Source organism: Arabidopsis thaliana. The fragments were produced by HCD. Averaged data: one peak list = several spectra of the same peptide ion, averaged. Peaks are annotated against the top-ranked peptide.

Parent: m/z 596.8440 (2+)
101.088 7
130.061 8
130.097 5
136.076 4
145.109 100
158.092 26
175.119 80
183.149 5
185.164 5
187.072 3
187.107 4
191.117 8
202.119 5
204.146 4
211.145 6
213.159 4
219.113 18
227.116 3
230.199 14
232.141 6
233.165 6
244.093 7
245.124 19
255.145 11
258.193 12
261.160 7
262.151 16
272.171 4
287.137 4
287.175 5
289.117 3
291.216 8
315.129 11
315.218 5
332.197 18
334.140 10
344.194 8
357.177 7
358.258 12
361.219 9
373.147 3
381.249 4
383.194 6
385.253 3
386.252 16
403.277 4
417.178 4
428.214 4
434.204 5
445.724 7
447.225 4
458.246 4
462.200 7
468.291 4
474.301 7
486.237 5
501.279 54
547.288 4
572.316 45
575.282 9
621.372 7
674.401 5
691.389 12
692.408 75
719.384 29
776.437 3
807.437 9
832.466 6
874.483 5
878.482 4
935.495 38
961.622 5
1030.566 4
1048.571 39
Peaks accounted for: y1 at 175.119, y2 at 262.151, y3 at 361.219, y4 at 474.301, y5 at 621.372, y6 at 692.408, y7 at 807.437, y9 at 935.495, b1 at 258.193, b2 at 315.218, b3 at 386.252, b4 at 501.279, b5 at 572.316, b6 at 719.384, b7 at 832.466, y1-NH3 at 158.092, y2-NH3 at 245.124, y3-NH3 at 344.194, y6-H2O at 674.401, a1 at 230.199, a3 at 358.258, a6 at 691.389, int(LV-CO) at 185.164, int(AD) at 187.072, int(VS) at 187.107, int(AF-CO) at 191.117, int(LV) at 213.159, int(AF) at 219.113, int(FL-CO) at 233.165, int(GAD) at 244.093, int(FL) at 261.160, int(GADA) at 315.129, int(AFL) at 332.197, int(DAF) at 334.140, int(DAFL) at 447.225, intact tag at 145.109
Peptide candidates:
1) [iTRAQ4plex]-LGADAFLVSR (high, 99%)
PTMs: an iTRAQ 4-plex tag on the N-terminus | Calculated mass: 1191.6734 Da | Residues the ladder does not order: none